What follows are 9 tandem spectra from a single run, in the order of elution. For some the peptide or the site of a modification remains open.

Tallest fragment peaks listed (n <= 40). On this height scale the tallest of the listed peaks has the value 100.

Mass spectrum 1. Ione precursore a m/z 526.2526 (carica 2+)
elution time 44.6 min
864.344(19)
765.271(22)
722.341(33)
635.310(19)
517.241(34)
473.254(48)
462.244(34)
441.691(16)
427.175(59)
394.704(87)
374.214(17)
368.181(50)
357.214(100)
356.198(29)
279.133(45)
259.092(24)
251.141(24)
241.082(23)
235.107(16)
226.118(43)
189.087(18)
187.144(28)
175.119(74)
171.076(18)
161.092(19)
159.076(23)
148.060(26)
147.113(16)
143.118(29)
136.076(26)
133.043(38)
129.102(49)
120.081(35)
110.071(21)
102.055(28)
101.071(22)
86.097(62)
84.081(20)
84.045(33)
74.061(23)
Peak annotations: 175.12 y1; 374.21 y3; 394.70 y6(2+); 235.11 a2; 517.24 parent-NH3(2+); 84.05 immonium E-H2O; 101.07 immonium Q; 102.06 immonium E; 120.08 immonium F
Candidate: FDREEAQR as its M+1 isotope [outside chance]
Observed mass: 1050.491 Da (M+1 peak)

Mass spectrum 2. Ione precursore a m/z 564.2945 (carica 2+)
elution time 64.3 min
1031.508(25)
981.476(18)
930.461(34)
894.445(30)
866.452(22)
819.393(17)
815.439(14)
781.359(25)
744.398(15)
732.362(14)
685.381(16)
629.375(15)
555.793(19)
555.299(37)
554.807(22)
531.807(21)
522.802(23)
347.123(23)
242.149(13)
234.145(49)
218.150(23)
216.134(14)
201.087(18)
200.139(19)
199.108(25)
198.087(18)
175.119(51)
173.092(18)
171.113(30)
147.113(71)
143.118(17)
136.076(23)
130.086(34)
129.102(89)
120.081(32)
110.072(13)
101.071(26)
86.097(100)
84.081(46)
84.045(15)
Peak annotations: 147.11 y1; 234.15 y2; 781.36 b6; 894.45 b7; 981.48 b8; 129.10 y1-H2O; 130.09 y1-NH3; 216.13 y2-H2O; 866.45 a7; 84.08 immonium K-NH3; 86.10 immonium L/I; 136.08 immonium Y
Candidate: (cam)-RPGYYSLSK [outside chance]
Observed mass: 1126.574 Da

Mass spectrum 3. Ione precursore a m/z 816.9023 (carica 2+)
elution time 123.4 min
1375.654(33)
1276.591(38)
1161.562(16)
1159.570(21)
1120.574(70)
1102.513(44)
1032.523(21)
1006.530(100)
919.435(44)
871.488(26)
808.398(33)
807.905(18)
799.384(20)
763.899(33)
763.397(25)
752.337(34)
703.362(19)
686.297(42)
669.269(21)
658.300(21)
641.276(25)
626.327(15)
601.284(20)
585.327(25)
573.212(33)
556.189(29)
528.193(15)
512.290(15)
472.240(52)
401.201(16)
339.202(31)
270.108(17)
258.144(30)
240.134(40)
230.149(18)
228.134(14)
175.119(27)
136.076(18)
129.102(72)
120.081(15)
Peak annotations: 703.36 y7; 919.44 y9; 1032.52 y10; 1161.56 y11; 1276.59 y12; 1375.65 y13; 258.14 b2; 472.24 b4; 601.28 b5; 240.13 b2-H2O; 339.20 b3-H2O; 129.10 a1; 230.15 a2
Candidate: (cam)-VTVDELSEGEEAGIK [outside chance]
Observed mass: 1631.790 Da

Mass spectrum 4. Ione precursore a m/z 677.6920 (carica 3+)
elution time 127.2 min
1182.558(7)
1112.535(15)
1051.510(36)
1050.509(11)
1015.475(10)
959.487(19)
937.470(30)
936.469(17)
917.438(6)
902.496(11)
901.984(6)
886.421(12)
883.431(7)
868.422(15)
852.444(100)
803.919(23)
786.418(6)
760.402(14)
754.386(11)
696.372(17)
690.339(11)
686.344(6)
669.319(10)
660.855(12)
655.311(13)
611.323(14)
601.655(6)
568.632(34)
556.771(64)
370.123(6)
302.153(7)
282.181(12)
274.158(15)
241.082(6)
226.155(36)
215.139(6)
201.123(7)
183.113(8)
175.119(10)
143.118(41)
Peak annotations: -
Candidate: no peptide assigned
Observed mass: 2030.054 Da

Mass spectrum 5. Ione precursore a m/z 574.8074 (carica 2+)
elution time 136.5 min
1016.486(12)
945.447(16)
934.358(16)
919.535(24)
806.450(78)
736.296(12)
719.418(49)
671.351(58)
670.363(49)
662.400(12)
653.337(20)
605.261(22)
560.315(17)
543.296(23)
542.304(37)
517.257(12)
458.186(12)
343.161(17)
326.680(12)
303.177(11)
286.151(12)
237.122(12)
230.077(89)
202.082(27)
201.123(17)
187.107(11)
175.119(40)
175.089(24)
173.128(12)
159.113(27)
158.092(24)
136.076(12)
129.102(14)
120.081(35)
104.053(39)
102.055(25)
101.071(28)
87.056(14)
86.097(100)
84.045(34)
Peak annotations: 175.12 y1; 662.40 y6; 719.42 y7; 806.45 y8; 919.54 y9; 230.08 b2; 343.16 b3; 158.09 y1-NH3; 87.06 a1; 202.08 a2; 173.13 int(LS-CO); 201.12 int(LS); 86.10 immonium L/I; 120.08 immonium F
Candidate: (cam)-GDLSGGGFLIR [favoured]; or GD(cam)LSGGGFLIR [outside chance]
These differ only in where the modification sits.
Observed mass: 1147.600 Da

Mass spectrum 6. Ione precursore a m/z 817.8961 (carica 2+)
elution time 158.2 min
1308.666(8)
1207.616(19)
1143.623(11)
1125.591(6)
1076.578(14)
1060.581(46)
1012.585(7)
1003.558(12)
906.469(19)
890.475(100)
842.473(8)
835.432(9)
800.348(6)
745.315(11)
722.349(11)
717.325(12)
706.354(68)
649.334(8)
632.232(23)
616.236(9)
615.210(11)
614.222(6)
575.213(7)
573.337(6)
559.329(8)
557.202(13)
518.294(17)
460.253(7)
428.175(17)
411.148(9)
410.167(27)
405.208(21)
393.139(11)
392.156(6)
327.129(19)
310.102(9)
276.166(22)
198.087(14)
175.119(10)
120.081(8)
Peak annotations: 175.12 y1; 276.17 y2; 405.21 y3; 518.29 y4; 649.33 y5; 706.35 y6; 890.48 y8; 1003.56 y9; 1060.58 y10; 575.21 b5; 632.23 b6; 745.32 b7; 557.20 b5-H2O; 614.22 b6-H2O; 615.21 b6-NH3; 717.33 a7
Candidate: (fo)-ANETMGIALGMIETR [uncertain]; or ANET(fo)MGIALGMIETR [outside chance]
These differ only in where the modification sits.
Observed mass: 1633.778 Da

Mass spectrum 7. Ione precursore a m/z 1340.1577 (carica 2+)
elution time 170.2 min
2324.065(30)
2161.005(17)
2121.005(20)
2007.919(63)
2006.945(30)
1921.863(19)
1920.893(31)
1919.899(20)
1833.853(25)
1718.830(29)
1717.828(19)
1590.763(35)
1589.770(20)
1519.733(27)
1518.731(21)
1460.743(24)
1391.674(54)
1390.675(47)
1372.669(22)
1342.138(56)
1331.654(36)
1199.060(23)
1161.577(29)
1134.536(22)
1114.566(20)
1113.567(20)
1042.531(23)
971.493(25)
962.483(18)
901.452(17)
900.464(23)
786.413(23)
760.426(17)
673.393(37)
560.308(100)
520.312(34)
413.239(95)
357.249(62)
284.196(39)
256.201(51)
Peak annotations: 357.25 y3; 520.31 y4; 786.41 y6; 900.46 y7; 971.49 y8; 1042.53 y9; 1113.57 y10; 1390.68 y13; 1518.73 y14; 1589.77 y15; 1717.83 y16; 1919.90 y18; 284.20 b2; 413.24 b3; 560.31 b4; 673.39 b5; 760.43 b6; 962.48 b8; 1161.58 b10; 1372.67 y13-H2O; 256.20 a2; 1331.65 parent-NH3(2+); 1114.57 y10+i; 1391.67 y13+i; 1519.73 y14+i; 1590.76 y15+i; 1718.83 y16+i; 1920.89 y18+i
Candidate: (cam)-LLEFLSSDQAQGGYAAANHEYPLK [favoured]
Observed mass: 2678.301 Da

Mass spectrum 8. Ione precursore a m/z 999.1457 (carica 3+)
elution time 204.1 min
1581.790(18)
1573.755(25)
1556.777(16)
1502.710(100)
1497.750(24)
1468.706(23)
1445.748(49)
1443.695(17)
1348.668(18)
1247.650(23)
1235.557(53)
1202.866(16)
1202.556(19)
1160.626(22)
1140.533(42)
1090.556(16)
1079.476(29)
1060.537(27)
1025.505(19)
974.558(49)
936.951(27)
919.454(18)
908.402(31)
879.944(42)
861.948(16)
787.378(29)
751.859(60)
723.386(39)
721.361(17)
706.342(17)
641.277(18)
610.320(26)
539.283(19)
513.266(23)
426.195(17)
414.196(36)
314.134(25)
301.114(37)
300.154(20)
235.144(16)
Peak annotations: 974.56 y8; 1160.63 y10; 1247.65 y11; 1445.75 y13; 723.39 y13(2+); 879.94 y16(2+); 706.34 b7; 908.40 b9; 1235.56 b12; 235.14 a2; 300.15 int(TPT); 314.13 int(PTD); 641.28 int(PETPTD)
Candidate: YVASADVSDPETPTDPTSGEPLEVLFEK as its M+2 isotope [probable]
Observed mass: 2994.415 Da (M+2 peak)

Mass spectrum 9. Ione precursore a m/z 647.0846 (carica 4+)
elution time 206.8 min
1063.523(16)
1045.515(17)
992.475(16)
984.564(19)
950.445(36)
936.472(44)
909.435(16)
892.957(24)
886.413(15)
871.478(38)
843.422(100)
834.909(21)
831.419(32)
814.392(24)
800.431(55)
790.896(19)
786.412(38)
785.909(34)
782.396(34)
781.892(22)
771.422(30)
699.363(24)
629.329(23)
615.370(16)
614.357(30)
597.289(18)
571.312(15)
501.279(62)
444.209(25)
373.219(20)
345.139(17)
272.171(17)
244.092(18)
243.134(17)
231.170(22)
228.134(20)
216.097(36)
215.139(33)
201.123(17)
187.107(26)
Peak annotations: 272.17 y2; 373.22 y3; 501.28 y4; 614.36 y5; 800.43 y6; 871.48 y7; 984.56 y8; 785.91 y13(2+); 843.42 y14(2+); 936.47 y16(2+); 216.10 b2; 345.14 b3; 444.21 b4; 834.91 y14-NH3(2+); 597.29 b6-NH3; 782.40 b8-H2O; 187.11 int(VS); 786.41 y13(2+)+i
Candidate: NTEVLGVSVDSQFSHLAWIQTPR as its M+1 isotope [secure]
Observed mass: 2584.309 Da (M+1 peak)

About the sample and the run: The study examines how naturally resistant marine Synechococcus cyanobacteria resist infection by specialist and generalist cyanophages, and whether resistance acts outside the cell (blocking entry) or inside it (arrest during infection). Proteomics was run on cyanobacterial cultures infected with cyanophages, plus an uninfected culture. The sample: organism: Synechococcus; treatment: cyanophage infection. The protein sample was treated with trypsin for digestion. The measurements used Q Exactive as the mass spectrometer and HCD for fragmentation.